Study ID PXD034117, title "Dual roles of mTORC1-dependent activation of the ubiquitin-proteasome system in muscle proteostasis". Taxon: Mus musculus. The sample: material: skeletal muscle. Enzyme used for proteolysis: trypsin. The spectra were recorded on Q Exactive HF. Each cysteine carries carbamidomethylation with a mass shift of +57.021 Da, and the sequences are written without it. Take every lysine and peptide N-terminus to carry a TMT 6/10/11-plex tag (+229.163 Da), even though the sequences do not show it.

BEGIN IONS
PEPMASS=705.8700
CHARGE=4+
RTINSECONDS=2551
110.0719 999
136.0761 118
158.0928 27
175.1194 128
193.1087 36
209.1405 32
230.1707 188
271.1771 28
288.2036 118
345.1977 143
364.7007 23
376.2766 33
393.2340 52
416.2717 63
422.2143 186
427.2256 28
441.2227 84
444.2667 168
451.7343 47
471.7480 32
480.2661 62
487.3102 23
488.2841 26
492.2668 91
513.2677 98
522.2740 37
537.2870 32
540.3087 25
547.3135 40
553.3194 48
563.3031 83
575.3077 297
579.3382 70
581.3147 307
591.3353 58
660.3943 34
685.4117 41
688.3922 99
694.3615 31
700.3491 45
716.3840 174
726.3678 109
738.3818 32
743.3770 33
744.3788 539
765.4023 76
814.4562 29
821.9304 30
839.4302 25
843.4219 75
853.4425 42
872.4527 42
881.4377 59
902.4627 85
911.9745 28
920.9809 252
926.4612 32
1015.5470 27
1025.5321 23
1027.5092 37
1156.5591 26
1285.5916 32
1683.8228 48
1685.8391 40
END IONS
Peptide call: YSTYHVPTKEETSTSYAELR
Chance of being right: 0.99
Alternatives: none found
Modifications: only the fixed ones
Error: +4.4 ppm
Matched intensity: 64%
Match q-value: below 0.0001
Species: Mus musculus
Measured neutral mass: 2819.451 Da
Order not shown by the fragments: S15-Y16, A17-E18
Peak annotations: 110.0719 [immonium H] | 136.0761 [immonium Y] | 158.0928 [y(1)-NH3] | 175.1194 [y(1)] | 230.1707 [cleaved tag] | 271.1771 [y(2)-NH3] | 288.2036 [y(2)] | 393.2340 [b(1)] | 441.2227 [b(5)^2] | 480.2661 [b(2)] | 487.3102 [KE internal] | 488.2841 [y(4)] | 553.3194 [a(3)] | 563.3031 [b(3)-H2O] | 581.3147 [b(3)] | 685.4117 [PTKE internal] | 716.3840 [a(4)] | 726.3678 [b(4)-H2O] | 738.3818 [y(6)] | 744.3788 [b(4)] | 814.4562 [PTKEE internal] | 821.9304 [y(12)^2] | 839.4302 [y(7)] | 853.4425 [a(5)] | 872.4527 [y(13)^2] | 881.4377 [b(5)] | 911.9745 [y(14)-H2O^2] | 920.9809 [y(14)^2] | 926.4612 [y(8)] | 1027.5092 [y(9)] | 1156.5591 [y(10)] | 1285.5916 [y(11)]